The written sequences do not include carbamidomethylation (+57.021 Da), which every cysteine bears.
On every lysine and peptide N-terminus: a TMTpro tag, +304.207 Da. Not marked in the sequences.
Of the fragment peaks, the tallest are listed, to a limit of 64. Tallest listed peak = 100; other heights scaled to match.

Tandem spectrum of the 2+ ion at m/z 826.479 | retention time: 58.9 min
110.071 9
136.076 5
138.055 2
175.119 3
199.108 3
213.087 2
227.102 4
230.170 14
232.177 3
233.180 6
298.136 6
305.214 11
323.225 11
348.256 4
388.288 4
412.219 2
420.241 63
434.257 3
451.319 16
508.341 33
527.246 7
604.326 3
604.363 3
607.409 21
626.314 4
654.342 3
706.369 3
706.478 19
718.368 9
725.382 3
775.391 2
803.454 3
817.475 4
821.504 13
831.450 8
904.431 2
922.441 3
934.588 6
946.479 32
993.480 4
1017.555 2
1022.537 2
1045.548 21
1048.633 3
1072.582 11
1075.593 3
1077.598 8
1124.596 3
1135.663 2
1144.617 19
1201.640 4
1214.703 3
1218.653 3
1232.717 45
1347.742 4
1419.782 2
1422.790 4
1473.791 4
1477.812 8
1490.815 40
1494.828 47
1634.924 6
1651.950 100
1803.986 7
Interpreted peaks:
ion	m/z
tag ion	305.214
PSNL internal	412.219
b1	420.241
y1	451.319
y2	508.341
PSNLD internal	527.246
b3	604.326
y3	607.409
PSNLDV internal	626.314
y4	706.478
b4	718.368
a5	803.454
precursor-H2O²⁺	817.475
y5	821.504
b5	831.450
y6	934.588
b6	946.479
a7	1017.555
b7	1045.548
y7	1048.633
y8	1135.663
b8	1144.617
b9	1201.640
y9-H2O	1214.703
y9	1232.717
precursor	1651.950
Best candidate: DPSNLDVVGK
Reliability: confident
PTMs: only the fixed ones
Molecular formula: C60[13C]14H124N14[15N]4O23
Theoretical neutral mass: 1650.9438 Da
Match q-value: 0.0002
Observed mass: 1650.943 Da
Residues whose order the peaks leave open: none

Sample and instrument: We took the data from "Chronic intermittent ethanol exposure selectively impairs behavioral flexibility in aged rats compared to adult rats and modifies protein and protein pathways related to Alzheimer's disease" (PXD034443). In terms of species, the sample is from Rattus norvegicus. Recorded for this sample: material: hippocampus; time: young adult (8 weeks old at start); tmt mix: ethanol gavage and water gavage rats; fraction: 23. Digestion of the proteins employed trypsin. Spectrometer: Q Exactive HF.